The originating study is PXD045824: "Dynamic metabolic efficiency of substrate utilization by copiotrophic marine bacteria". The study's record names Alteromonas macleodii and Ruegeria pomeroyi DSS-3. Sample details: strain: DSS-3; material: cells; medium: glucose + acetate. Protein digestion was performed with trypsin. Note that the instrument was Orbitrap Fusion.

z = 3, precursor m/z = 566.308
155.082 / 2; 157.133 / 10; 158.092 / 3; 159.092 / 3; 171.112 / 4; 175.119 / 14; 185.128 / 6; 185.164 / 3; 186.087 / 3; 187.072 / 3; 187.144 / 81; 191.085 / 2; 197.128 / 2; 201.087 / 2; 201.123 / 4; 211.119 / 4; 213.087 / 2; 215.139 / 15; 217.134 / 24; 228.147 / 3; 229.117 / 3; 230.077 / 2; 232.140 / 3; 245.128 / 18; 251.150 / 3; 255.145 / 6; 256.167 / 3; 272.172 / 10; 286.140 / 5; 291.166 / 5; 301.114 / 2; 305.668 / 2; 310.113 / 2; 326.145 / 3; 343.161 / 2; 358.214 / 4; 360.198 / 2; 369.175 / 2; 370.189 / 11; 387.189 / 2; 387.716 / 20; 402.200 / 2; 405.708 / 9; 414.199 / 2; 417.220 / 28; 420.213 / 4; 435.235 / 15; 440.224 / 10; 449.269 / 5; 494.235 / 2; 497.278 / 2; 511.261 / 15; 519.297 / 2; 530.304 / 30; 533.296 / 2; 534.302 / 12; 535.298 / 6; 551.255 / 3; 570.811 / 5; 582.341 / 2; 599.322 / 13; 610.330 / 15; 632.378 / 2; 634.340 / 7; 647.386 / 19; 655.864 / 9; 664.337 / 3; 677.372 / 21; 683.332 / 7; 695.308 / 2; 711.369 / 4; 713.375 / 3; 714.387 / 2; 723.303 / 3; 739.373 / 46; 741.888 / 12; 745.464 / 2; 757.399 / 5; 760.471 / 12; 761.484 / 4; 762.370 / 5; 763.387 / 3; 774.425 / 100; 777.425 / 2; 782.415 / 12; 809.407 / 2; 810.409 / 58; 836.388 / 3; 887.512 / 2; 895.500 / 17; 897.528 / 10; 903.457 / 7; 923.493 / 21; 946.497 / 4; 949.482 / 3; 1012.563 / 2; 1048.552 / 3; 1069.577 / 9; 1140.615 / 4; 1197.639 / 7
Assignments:
ion	m/z
y1	175.119
y2	232.140
y3	360.198
y4	417.220
y5	530.304
y6	677.372
y7	774.425
y7^2	387.716
y8	887.512
b2	228.147
b4	440.224
b5	511.261
b6	610.330
b6^2	305.668
b7	739.373
b7^2	370.189
b8	810.409
b8^2	405.708
b9	923.493
y1-17	158.092
y7-17	757.399
y10-18	1069.577
y10-18^2	535.298
b2-17	211.119
b5-17	494.235
a8	782.415
a9	895.500
int. AL-28	157.133
int. AV	171.112
int. AL	185.128
int. GQ	186.087
int. DA	187.072
int. EA	201.087
int. VE-28	201.123
int. PD	213.087
int. PF-28	217.134
int. VE	229.117
int. PF	245.128
int. DAV	286.140
int. LPF	358.214
Best match: ARPDAVEALPFLGQGR [0.99]
Elemental formula: C75H121N23O22; Bonds covered: 13 of 15; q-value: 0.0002; Protein match: Methyltransferase domain-containing protein (SPO2208, Q5LRC1); Neutral mass: 1695.902 Da
Likely interfering peptide: TLGDLGAGDHLLVYPR, 3+, precursor 566.31. Ions: b2 215.139, y2 272.172, b4 387.189, y3 435.235, y4 534.302, y5 647.386, y6 760.471, y7 897.528, y8 1012.563, y10 1140.615, y11 1197.639